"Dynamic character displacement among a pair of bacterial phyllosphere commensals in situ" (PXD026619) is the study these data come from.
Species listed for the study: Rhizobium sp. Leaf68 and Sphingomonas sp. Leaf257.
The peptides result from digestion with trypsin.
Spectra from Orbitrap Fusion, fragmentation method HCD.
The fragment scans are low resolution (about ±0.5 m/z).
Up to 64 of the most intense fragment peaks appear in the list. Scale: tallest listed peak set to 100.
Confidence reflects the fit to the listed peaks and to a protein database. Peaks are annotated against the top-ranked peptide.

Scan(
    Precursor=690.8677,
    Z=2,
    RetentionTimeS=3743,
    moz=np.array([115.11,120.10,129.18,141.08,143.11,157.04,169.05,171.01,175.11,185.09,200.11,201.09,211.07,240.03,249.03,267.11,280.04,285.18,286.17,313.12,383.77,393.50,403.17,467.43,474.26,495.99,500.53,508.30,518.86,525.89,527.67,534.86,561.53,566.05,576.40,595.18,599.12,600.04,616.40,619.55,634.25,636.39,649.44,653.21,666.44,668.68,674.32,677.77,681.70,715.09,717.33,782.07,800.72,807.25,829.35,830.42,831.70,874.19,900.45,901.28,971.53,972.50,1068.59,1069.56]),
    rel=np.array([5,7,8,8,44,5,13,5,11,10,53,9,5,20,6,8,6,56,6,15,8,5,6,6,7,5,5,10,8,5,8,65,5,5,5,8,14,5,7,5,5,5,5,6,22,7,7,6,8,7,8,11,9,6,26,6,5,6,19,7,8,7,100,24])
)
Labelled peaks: 175.11 [y1], 508.30 [y4], 595.18 [y5], 666.44 [y6], 829.35 [y7], 900.45 [y8], 971.53 [y9], 1068.59 [y10], 534.86 [y10^2+], 143.11 [b2], 200.11 [b3], 313.12 [b4], 157.04 [y1-18], 115.11 [a2], 285.18 [a4], 830.42 [y7 iso1], 901.28 [y8 iso1], 1069.56 [y10 iso1]
First choice: AAGIPAAYASGYIR, 99%
Chemical formula: C63H97N17O18
Calculated mass: 1379.7197 Da
Explained intensity: 59%
Bond coverage: 10 of 13
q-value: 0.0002
Precursor neutral mass: 1379.721 Da
Stretches of unproven order: G11-I13